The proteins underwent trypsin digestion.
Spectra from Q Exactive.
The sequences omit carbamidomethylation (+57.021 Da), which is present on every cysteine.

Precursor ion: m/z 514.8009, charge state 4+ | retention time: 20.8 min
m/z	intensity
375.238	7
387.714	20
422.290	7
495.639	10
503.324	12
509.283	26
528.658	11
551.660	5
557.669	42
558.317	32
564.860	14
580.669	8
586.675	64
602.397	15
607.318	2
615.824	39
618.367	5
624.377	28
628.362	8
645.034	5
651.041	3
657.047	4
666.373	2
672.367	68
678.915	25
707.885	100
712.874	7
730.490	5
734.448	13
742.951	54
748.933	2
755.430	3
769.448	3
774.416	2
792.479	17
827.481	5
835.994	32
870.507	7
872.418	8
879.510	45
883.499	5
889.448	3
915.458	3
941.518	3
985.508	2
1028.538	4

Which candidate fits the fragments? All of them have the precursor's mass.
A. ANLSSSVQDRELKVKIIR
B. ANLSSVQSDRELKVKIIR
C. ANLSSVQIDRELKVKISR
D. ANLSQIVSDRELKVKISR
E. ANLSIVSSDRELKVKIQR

The answer is C.

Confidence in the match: near certain
Explained peaks: y3+ at 375.238; y4+ at 503.324; y5+ at 602.397; y6+ at 730.490; y7++ at 422.290; y9++ at 564.860; y11++ at 678.915; y12++ at 742.951; y12+++ at 495.639; y13++ at 792.479; y13+++ at 528.658; y14++ at 835.994; y14+++ at 557.669; y15++ at 879.510; y15+++ at 586.675; y16+++ at 624.377; b11++ at 607.318; y12-NH3++ at 734.448; y14-NH3++ at 827.481; y15-H2O++ at 870.507